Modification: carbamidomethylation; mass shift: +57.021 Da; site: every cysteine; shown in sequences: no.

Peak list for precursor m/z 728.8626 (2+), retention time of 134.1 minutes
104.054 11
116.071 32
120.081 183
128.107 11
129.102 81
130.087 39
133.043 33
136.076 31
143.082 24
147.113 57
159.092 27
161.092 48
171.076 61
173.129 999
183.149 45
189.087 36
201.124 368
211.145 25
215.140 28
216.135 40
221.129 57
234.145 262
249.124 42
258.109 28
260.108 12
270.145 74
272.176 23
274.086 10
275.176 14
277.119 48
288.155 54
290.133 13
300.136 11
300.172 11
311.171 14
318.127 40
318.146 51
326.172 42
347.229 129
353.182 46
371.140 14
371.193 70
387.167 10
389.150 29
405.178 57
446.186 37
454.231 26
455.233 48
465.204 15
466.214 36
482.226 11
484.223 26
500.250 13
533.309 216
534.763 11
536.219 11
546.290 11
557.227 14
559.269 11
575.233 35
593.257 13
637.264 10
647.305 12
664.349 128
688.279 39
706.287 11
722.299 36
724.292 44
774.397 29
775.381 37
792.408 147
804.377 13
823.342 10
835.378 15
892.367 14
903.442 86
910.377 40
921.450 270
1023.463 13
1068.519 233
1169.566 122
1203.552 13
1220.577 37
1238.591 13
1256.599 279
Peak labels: y1 147.113, y2 234.145, y3 347.229, y4 533.309, y5 664.349, y6 792.408, y7 921.450, y8 1068.519, y8++ 534.763, y9 1169.566, y10 1256.599, b2 201.124, b3 288.155, y1-H2O 129.102, y1-NH3 130.087, y2-H2O 216.135, y6-H2O 774.397, y6-NH3 775.381, y7-H2O 903.442, y10-H2O 1238.591, b3-H2O 270.145, b4-H2O 371.193, b6-H2O 647.305, a2 173.129, internal ST-CO 161.092, internal ST-H2O 171.076, internal ST 189.087, internal TF-CO 221.129, internal TF 249.124, internal Q[+0.9840]Q 258.109, internal QM 260.108, internal WI-CO 272.176, internal FQ[+0.9840] 277.119, internal MW-CO 290.133, internal WI 300.172, internal MW 318.127, internal Q[+0.9840]QM 389.150, internal FQ[+0.9840]Q 405.178, internal QMW 446.186, internal FQ[+0.9840]QM 536.219, internal QMWI 559.269, internal Q[+0.9840]QMW 575.233, immonium M 104.054, immonium F 120.081, immonium W 159.092
Proposed peptide: SLSTFQ[+0.9840]QMWISK (secure)
Elemental formula: C66H101N15O20S; Monoisotopic mass: 1455.7068 Da; Intensity explained: 83%; Neutral mass: 1455.711 Da; Order not fixed by the main ion series: S1-L2

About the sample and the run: The analysed material came from Homo sapiens. Experimental condition: material: stimulated saliva; extract: LysC and trypsin digest; method: nano-LC C18 reversed phase, Q Exactive HF, top12 DDA HCD. Fragmentation: HCD.